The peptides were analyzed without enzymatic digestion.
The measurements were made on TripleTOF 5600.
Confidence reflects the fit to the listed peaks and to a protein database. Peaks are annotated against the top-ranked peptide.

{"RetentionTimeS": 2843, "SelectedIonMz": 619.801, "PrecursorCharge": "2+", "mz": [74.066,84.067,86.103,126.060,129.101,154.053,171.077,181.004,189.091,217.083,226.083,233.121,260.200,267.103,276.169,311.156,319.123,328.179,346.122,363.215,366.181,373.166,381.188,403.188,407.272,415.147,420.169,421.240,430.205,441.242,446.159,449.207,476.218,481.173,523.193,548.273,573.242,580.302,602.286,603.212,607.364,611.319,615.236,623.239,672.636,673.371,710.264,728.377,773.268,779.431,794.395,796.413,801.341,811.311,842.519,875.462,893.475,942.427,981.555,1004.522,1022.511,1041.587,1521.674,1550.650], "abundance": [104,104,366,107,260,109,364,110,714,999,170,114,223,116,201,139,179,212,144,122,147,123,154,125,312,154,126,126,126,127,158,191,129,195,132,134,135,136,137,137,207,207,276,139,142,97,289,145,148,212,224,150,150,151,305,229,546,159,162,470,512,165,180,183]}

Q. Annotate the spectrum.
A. 260.200 y2, 407.272 y3, 779.431 y7, 893.475 y8, 1022.511 y9, 217.083 b2, 346.122 b3, 875.462 y8-H2O, 1004.522 y9-H2O

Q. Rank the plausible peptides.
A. SEENGDLSFKL
P(correct): 0.98

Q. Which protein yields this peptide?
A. Nuclear mitotic apparatus protein 1 (NUMA1, Q14980), residues 317 to 327.

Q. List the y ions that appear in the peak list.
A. y2, y3, y7, y8 and y9.